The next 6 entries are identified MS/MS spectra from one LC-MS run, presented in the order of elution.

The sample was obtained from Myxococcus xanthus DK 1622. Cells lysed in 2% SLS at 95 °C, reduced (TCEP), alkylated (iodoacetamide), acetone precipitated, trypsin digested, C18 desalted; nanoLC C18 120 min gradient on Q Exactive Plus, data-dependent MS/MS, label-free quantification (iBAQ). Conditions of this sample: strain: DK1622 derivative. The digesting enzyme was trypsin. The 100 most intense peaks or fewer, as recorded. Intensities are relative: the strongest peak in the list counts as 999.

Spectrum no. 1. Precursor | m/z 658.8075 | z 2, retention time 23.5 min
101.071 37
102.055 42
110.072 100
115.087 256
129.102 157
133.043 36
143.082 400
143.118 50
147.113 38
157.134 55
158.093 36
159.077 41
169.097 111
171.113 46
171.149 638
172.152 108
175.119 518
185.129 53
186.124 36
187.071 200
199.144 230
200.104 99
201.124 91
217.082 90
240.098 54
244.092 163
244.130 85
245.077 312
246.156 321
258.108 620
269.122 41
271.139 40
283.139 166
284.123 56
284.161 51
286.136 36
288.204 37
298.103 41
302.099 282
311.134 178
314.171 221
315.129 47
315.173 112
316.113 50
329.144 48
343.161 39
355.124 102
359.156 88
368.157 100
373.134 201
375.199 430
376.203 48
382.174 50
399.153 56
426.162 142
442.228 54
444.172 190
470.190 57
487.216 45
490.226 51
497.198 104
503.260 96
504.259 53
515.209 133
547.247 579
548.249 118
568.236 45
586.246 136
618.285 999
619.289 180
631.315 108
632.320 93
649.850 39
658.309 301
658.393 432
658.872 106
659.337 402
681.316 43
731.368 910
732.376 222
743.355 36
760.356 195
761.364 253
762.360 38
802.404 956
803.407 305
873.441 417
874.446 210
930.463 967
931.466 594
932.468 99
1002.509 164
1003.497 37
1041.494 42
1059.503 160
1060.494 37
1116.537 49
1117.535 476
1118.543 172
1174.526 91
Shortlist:
1) AADEGAALAGDAER - 99%
Error: +0.0 ppm; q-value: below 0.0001; Protein: Methyl-accepting chemotaxis protein (MXAN_6962, Q1CWZ6); Organism: Myxococcus xanthus; Observed mass: 1315.600 Da; Order not fixed by the main ion series: A12-E13
Fragment assignments: 102.055 immonium E, 115.087 a(2)+, 143.082 b(2)+, 157.134 int AL-CO, 158.093 y(1)-NH3+, 159.077 int AD-CO, 175.119 y(1)+, 185.129 int AL, 187.071 int AD, 200.104 int GAA, 217.082 int DE-CO, 240.098 b(3)-H2O+, 244.092 int AGD, 245.077 int DE, 258.108 b(3)+, 298.103 int ADE-H2O, 302.099 int DEG, 315.129 int AGDA, 316.113 int ADE, 329.144 int EGAA, 373.134 int ADEG, 375.199 y(3)+, 376.203 y(3)+ isotope, 426.162 b(5)-H2O+, 444.172 b(5)+, 487.216 a(6)+, 490.226 y(4)+, 497.198 b(6)-H2O+, 515.209 b(6)+, 547.247 y(5)+, 548.249 y(5)+ isotope, 568.236 b(7)-H2O+, 586.246 b(7)+, 618.285 y(6)+, 619.289 y(6)+ isotope, 681.316 b(8)-H2O+, 731.368 y(7)+, 732.376 y(7)+ isotope, 802.404 y(8)+, 803.407 y(8)+ isotope, 873.441 y(9)+, 874.446 y(9)+ isotope, 930.463 y(10)+, 931.466 y(10)+ isotope, 932.468 y(10)+ 2nd isotope, 1041.494 y(11)-H2O+, 1059.503 y(11)+, 1174.526 y(12)+
Likely also present: VVDAGIEQGEAAR, 2+, precursor 657.84. Ions: 199.144 b(2)+, 246.156 y(2)+, 314.171 b(3)+, 442.228 b(5)+, 503.260 y(5)+, 631.315 y(6)+, 760.356 y(7)+

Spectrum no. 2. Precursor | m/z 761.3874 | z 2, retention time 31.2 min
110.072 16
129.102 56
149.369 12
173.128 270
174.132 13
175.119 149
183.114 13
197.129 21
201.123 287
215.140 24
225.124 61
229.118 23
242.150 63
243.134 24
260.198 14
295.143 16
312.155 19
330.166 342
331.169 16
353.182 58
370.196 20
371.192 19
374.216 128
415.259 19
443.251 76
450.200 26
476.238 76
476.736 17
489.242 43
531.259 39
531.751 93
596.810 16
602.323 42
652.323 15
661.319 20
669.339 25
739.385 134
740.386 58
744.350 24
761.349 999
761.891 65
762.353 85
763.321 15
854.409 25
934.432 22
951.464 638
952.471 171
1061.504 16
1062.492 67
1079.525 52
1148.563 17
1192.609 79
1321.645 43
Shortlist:
1) TVELQPDHIDAQR - 99%
Error: +1.3 ppm; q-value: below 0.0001; Protein: PT repeat/DnaJ domain/tetratricopeptide repeat protein (MXAN_1106, Q1DDA7); Organism: Myxococcus xanthus; Observed mass: 1520.760 Da; Order not fixed by the main ion series: T1-V2, A11-Q12
Fragment assignments: 110.072 immonium H, 173.128 a(2)+, 174.132 a(2)+ isotope, 175.119 y(1)+, 183.114 b(2)-H2O+, 201.123 b(2)+, 215.140 int EL-CO, 225.124 int EL-H2O, 229.118 int VE, 242.150 int LQ, 243.134 int EL, 312.155 b(3)-H2O+, 330.166 b(3)+, 331.169 b(3)+ isotope, 353.182 int ELQ-H2O, 370.196 y(6)++, 371.192 int ELQ, 374.216 y(3)+, 443.251 b(4)+, 476.238 y(8)++, 476.736 y(8)++ isotope, 489.242 y(4)+, 531.259 y(9)-H2O++, 531.751 y(9)-NH3++, 596.810 y(10)++, 602.323 y(5)+, 652.323 y(11)-H2O++, 739.385 y(6)+, 740.386 y(6)+ isotope, 854.409 y(7)+, 934.432 y(8)-NH3+, 951.464 y(8)+, 952.471 y(8)+ isotope, 1061.504 y(9)-H2O+, 1062.492 y(9)-NH3+, 1079.525 y(9)+, 1148.563 b(10)+, 1192.609 y(10)+, 1321.645 y(11)+

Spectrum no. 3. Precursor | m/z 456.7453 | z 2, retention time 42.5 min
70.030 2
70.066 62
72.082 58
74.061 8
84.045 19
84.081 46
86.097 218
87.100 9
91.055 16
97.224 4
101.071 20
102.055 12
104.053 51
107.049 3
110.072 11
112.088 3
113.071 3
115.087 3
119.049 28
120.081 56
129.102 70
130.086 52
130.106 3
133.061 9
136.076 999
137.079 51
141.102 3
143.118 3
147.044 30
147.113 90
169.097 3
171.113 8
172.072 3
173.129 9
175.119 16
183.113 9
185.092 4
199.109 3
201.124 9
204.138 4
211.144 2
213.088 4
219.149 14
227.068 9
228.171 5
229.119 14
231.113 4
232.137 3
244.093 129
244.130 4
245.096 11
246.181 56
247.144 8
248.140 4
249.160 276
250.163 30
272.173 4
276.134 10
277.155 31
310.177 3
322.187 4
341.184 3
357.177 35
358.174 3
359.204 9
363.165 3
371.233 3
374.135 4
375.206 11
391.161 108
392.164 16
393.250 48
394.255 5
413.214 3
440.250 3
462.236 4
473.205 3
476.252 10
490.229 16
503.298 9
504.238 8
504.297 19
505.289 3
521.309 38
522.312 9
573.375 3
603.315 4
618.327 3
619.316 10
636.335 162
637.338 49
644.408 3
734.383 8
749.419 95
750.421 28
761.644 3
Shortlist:
1) YLDQFVK - 99%
Error: +0.9 ppm; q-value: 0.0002; Protein: PilO (pilO, Q306N4); Organism: Myxococcus xanthus; Observed mass: 911.476 Da; Order not fixed by the main ion series: none
Fragment assignments: 72.082 immonium V, 84.045 immonium Q-NH3, 84.081 immonium K-NH3, 86.097 immonium L/I, 87.100 immonium L/I isotope, 101.071 immonium Q, 120.081 immonium F, 129.102 y(1)-H2O+, 130.086 y(1)-NH3+, 130.106 y(1)-H2O+ isotope, 136.076 immonium Y, 137.079 immonium Y isotope, 147.113 y(1)+, 201.124 int LD-CO, 219.149 int FV-CO, 228.171 y(2)-H2O+, 229.119 int LD, 244.093 int DQ, 245.096 int DQ isotope, 246.181 y(2)+, 247.144 int FV, 248.140 int QF-CO, 249.160 a(2)+, 250.163 a(2)+ isotope, 276.134 int QF, 277.155 b(2)+, 357.177 int LDQ, 391.161 int DQF, 392.164 int DQF isotope, 393.250 y(3)+, 394.255 y(3)+ isotope, 490.229 int DQFV, 503.298 y(4)-H2O+, 521.309 y(4)+, 522.312 y(4)+ isotope, 618.327 y(5)-H2O+, 636.335 y(5)+, 637.338 y(5)+ isotope, 749.419 y(6)+, 750.421 y(6)+ isotope

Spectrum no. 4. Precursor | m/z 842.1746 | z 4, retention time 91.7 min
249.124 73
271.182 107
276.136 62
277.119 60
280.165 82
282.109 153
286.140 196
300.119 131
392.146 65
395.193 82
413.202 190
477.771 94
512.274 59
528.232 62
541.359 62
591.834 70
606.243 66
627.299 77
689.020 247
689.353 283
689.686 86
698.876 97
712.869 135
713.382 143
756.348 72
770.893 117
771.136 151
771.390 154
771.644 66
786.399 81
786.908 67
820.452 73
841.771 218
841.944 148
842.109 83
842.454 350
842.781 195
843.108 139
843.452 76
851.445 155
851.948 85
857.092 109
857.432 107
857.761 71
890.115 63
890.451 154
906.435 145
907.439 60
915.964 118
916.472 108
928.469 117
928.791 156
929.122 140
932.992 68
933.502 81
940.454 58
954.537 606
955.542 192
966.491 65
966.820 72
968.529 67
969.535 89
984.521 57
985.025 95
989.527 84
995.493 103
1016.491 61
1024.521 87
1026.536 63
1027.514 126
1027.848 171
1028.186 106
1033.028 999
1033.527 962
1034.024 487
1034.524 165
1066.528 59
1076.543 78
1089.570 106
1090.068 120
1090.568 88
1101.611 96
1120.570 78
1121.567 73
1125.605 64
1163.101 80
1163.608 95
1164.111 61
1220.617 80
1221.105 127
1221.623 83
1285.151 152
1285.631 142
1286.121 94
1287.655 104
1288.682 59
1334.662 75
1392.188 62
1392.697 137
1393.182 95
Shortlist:
1) AVDPSLDVEDFIPHEYNLEVSSPGVDRPLR - 99%
Error: +3.5 ppm; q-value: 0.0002; Protein: Ribosome maturation factor RimP (rimP, Q1DAM9); Organism: Myxococcus xanthus; Observed mass: 3364.669 Da; Order not fixed by the main ion series: A1-D3, P4-L6, P13-H14, Y16-E19, V20-D26, R27-R30
Fragment assignments: 271.182 y(4)++, 282.109 int DPS-H2O, 286.140 b(3)+, 300.119 int DPS, 392.146 int EDF, 413.202 int DPSL, 512.274 int PSLDV, 541.359 y(4)+, 591.834 y(11)++, 689.020 y(18)+++, 689.353 y(18)+++ isotope, 689.686 y(18)+++ 2nd isotope, 770.893 y(27)++++, 851.445 y(15)++, 851.948 y(15)++ isotope, 857.092 y(22)+++, 857.432 y(22)+++ isotope, 857.761 y(22)+++ 2nd isotope, 890.115 y(23)+++, 890.451 y(23)+++ isotope, 915.964 y(16)++, 916.472 y(16)++ isotope, 928.469 y(24)+++, 1024.521 y(18)-NH3++, 1027.514 y(27)+++, 1027.848 y(27)+++ isotope, 1028.186 y(27)+++ 2nd isotope, 1033.028 y(18)++, 1033.527 y(18)++ isotope, 1034.024 y(18)++ 2nd isotope, 1034.524 y(18)++ 3rd isotope, 1089.570 y(19)++, 1090.068 y(19)++ isotope, 1090.568 y(19)++ 2nd isotope, 1163.101 y(20)++, 1163.608 y(20)++ isotope, 1164.111 y(20)++ 2nd isotope, 1220.617 y(21)++, 1285.151 y(22)++, 1334.662 y(23)++, 1392.188 y(24)++, 1392.697 y(24)++ isotope

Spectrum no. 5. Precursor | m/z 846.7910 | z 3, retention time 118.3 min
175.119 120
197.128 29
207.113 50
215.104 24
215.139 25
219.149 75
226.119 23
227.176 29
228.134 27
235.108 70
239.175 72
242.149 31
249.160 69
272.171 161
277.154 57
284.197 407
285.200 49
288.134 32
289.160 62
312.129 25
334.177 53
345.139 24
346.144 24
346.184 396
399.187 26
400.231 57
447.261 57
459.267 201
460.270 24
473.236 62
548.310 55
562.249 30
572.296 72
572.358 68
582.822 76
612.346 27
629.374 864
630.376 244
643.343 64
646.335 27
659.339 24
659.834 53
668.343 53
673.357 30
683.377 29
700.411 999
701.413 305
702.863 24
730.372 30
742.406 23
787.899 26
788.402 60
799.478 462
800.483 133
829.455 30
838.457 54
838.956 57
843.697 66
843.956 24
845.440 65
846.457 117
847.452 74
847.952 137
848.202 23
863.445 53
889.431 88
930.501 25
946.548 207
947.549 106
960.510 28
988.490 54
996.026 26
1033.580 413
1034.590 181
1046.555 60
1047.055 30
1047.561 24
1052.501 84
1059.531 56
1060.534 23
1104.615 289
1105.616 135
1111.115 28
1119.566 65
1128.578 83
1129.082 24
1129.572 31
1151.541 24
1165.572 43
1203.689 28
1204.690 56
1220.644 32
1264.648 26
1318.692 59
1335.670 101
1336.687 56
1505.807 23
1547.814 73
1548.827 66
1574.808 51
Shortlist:
1) GLLYTDTVKTQDVASFVAGLLGNR - 99%
Error: +0.9 ppm; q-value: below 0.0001; Protein: Aminopeptidase (MXAN_6822, Q1CXD4); Organism: Myxococcus xanthus; Observed mass: 2537.351 Da; Order not fixed by the main ion series: G1-L3, D6-V8, T10-Q11
Fragment assignments: 175.119 y(1)+, 207.113 int SF-CO, 215.104 int DV, 227.176 int LL, 228.134 int VAG, 235.108 int SF, 242.149 int AGL, 249.160 int LY-CO, 277.154 int LY, 284.197 b(3)+, 285.200 b(3)+ isotope, 289.160 y(2)+, 334.177 int SFV, 345.139 int TQD, 346.184 y(3)+, 447.261 b(4)+, 459.267 y(4)+, 460.270 y(4)+ isotope, 473.236 int KTQD, 548.310 b(5)+, 572.358 y(5)+, 612.346 y(6)-NH3+, 629.374 y(6)+, 630.376 y(6)+ isotope, 659.339 b(12)-H2O++, 659.834 b(12)-NH3++, 668.343 b(12)++, 683.377 y(7)-NH3+, 700.411 y(7)+, 701.413 y(7)+ isotope, 787.899 b(15)-H2O++, 788.402 b(15)-NH3++, 799.478 y(8)+, 800.483 y(8)+ isotope, 829.455 y(16)-H2O++, 838.457 y(16)++, 838.956 y(16)++ isotope, 863.445 b(8)+, 946.548 y(9)+, 947.549 y(9)+ isotope, 996.026 y(19)++, 1033.580 y(10)+, 1034.590 y(10)+ isotope, 1046.555 y(20)++, 1047.055 y(20)++ isotope, 1047.561 y(20)++ 2nd isotope, 1104.615 y(11)+, 1105.616 y(11)+ isotope, 1119.566 y(21)-NH3++, 1203.689 y(12)+, 1220.644 b(11)+, 1335.670 b(12)+, 1547.814 y(15)+, 1548.827 y(15)+ isotope, 1574.808 b(15)-H2O+

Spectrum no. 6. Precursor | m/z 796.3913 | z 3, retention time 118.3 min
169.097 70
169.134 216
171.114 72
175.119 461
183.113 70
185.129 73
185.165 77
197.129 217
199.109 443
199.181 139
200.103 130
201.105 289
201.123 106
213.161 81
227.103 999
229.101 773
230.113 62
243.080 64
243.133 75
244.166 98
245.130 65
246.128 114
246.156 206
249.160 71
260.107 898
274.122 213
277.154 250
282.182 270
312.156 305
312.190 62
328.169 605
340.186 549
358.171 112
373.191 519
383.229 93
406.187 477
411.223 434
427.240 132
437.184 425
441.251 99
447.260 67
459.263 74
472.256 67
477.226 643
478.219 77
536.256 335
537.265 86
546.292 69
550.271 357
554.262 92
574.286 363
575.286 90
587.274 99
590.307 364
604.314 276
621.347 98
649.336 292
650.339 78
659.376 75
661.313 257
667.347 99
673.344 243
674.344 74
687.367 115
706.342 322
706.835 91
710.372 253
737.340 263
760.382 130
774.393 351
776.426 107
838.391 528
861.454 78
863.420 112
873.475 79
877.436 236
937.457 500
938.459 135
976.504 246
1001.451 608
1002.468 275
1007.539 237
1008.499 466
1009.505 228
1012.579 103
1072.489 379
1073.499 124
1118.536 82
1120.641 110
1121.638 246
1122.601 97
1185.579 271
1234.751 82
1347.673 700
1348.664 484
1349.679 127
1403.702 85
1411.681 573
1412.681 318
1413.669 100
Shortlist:
1) VC(cam)IYLPMVPELAYTM(ox)LAC(cam)AR - 99%
Error: -1.5 ppm; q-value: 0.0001; Protein: Acetyl-coenzyme A synthetase (acsA, Q1D030); Organism: Myxococcus xanthus; Observed mass: 2386.152 Da; Order not fixed by the main ion series: V1-C2, P6-M7, P9-E10
Fragment assignments: 175.119 y(1)+, 246.156 y(2)+, 260.107 b(2)+, 328.169 int PMV, 340.186 int PEL, 373.191 b(3)+, 406.187 y(3)+, 411.223 int PELA, 437.184 int C(cam)IY, 441.251 int LPMV, 477.226 y(4)+, 536.256 b(4)+, 537.265 b(4)+ isotope, 550.271 int C(cam)IYL, 554.262 int PMVPE, 574.286 int PELAY, 575.286 int PELAY isotope, 590.307 y(5)+, 621.347 a(5)+, 649.336 b(5)+, 650.339 b(5)+ isotope, 667.347 int PMVPEL, 673.344 y(6)-CH4SO+, 674.344 y(12)-CH4SO++, 706.342 y(12)++, 737.340 y(6)+, 774.393 y(7)-CH4SO+, 838.391 y(7)+, 877.436 b(7)+, 937.457 y(8)-CH4SO+, 938.459 y(8)-CH4SO+ isotope, 976.504 b(8)+, 1001.451 y(8)+, 1008.499 y(9)-CH4SO+, 1009.505 y(9)-CH4SO+ isotope, 1072.489 y(9)+, 1073.499 y(9)+ isotope, 1185.579 y(10)+, 1347.673 y(12)-CH4SO+, 1411.681 y(12)+, 1412.681 y(12)+ isotope